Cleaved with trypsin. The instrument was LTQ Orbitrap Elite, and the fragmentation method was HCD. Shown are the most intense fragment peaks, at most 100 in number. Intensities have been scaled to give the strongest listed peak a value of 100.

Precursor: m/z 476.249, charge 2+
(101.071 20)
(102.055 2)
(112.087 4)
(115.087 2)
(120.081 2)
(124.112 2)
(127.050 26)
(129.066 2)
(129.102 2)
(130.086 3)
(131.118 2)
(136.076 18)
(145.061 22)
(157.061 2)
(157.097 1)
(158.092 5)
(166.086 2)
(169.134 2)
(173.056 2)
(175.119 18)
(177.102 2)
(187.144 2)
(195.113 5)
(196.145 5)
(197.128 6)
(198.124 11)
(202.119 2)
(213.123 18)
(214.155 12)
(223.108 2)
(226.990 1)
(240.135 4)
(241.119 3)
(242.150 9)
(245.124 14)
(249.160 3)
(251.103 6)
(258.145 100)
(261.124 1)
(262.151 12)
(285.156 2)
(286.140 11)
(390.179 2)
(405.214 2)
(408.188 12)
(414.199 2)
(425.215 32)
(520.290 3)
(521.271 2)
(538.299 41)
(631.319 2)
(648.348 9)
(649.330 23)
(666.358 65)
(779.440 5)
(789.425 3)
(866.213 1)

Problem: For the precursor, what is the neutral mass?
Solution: From (m/z − 1.00728) × 2 we get 950.483 Da.

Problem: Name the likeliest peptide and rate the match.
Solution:
  (+57.02)-DLQIYSR (prob. 0.85)
  something else (prob. 0.15)

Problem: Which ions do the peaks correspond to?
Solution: 101.071: imm(Q); 112.087: imm(R-NH3); 136.076: imm(Y); 145.061: a1; 158.092: y1-NH3; 173.056: b1; 175.119: y1; 214.155: internal LQ-CO; 223.108: internal YS-CO; 242.150: internal LQ; 245.124: y2-NH3; 251.103: internal YS; 258.145: a2; 262.151: y2; 286.140: b2; 405.214: internal QIY; 408.188: y3-NH3; 414.199: b3; 425.215: y3; 520.290: y4-H2O; 521.271: y4-NH3; 538.299: y4; 648.348: y5-H2O; 649.330: y5-NH3; 666.358: y5; 779.440: y6

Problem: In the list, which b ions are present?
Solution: b1, b2 and b3.

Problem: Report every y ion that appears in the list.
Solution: y1, y2, y3, y4, y5 and y6.

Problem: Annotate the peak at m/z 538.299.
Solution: The ion at m/z 538.299 is y4, corresponding to the last 4 residues (IYSR), charge 1+.